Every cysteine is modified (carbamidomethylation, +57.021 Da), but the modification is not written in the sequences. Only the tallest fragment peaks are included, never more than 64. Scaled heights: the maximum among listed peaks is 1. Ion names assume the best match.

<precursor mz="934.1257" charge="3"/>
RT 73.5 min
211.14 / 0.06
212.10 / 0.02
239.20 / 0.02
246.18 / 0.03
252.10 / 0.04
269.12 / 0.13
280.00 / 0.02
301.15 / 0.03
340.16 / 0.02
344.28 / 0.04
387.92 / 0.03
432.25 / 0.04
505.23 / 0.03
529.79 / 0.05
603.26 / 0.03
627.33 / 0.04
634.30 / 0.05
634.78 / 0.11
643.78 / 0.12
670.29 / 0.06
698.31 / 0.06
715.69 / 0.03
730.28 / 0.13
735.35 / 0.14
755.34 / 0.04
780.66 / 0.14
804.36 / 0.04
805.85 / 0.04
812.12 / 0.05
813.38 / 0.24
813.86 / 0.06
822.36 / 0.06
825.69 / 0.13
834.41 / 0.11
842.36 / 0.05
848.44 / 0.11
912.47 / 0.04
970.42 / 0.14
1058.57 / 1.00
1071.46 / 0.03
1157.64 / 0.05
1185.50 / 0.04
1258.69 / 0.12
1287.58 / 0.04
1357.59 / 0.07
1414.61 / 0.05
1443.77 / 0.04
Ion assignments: 246.18 y2 +VK, 432.25 y4 +AD, 634.30 y6 +SD, 735.35 y7 +T, 848.44 y8 +L, 1058.57 y10 +PL, 529.79 y10++, 1157.64 y11 +V, 1258.69 y12 +T, 1443.77 y14 +GQ, 301.15 b3 +KGD, 698.31 b7, 755.34 b8 +G, 842.36 b9 +S, 970.42 b10 +Q, 1071.46 b11 +T, 1185.50 b12 +N, 643.78 b13++ +T, 1357.59 b14 +A, 1414.61 b15 +G, 822.36 b17++ +QT, 340.16 b4-H2O, 634.78 b13-H2O++, 670.29 b14-H2O++, 813.86 b17-NH3++, 211.14 int(PL), 212.10 int(PN), 269.12 int(GPN), 627.33 int(PLLTSD)
Interpretation: KGDGPNEGSQTNTAGQTVPLLTSDADVK [99%]
Monoisotopic mass: 2799.3523 Da | Mass error: +1.1 ppm | Share of listed intensity explained: 70% | Organism: Mytilus edulis | Precursor neutral mass: 2799.355 Da

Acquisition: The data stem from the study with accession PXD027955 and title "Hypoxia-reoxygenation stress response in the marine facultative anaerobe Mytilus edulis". Source species: Mytilus edulis. Sample conditions: material: digestive gland mitochondria; extract: phosphoprotein enrichment; treatment: normoxic control. The enzyme used for digestion was trypsin. The experiment used Q Exactive as its mass spectrometer.